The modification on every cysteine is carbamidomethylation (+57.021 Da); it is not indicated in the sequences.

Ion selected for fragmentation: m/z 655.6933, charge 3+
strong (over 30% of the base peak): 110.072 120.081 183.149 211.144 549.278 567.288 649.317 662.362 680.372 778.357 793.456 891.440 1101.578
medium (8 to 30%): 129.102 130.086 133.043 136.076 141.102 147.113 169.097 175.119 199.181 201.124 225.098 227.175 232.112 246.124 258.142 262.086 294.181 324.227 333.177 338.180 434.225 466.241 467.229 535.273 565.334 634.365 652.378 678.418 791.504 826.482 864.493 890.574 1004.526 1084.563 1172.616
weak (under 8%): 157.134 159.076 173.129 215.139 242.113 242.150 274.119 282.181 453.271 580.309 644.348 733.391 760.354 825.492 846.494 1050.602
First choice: HSIQTLIAPLLENTTGEK
Probability: 99%
Competing matches: none
Mass error: +0.1 ppm | Intensity explained: 76% | Bond coverage: 15 of 17 | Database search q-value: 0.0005
Fragment annotation:
1101.578 → y10
680.372 → b6
891.440 → y8
567.288 → b5
662.362 → b6-H2O
549.278 → b5-H2O
183.149 → int(PL-CO)
778.357 → y7
110.072 → imm H
793.456 → b7
211.144 → int(PL)
649.317 → y6
147.113 → y1
1004.526 → y9
864.493 → b8
129.102 → y1-H2O
201.124 → int(SI)
130.086 → y1-NH3
199.181 → int(LI-CO)
466.241 → b4
1172.616 → y11
225.098 → b2
333.177 → y3
535.273 → y5
434.225 → y4
652.378 → a6
169.097 → int(AP)
258.142 → y2-H2O
227.175 → int(LI)
141.102 → int(AP-CO)
338.180 → b3
324.227 → int(PLL)
173.129 → int(SI-CO)
215.139 → int(TL)
453.271 → int(PLLE)
159.076 → int(TG)
242.150 → int(IQ)
760.354 → y7-H2O
282.181 → int(IAP)

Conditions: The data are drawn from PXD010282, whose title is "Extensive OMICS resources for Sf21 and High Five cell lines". Species listed for the study: Spodoptera frugiperda and Trichoplusia ni. Sample conditions: strain: Sf21; material: cells; extract: tryptic peptides, high pH reversed-phase prefractionated; method: MaxQuant Andromeda peak list, HCD FTMS. enzyme=trypsin. Fragment peaks have been charge-reduced to 1+ wherever their charge could be determined.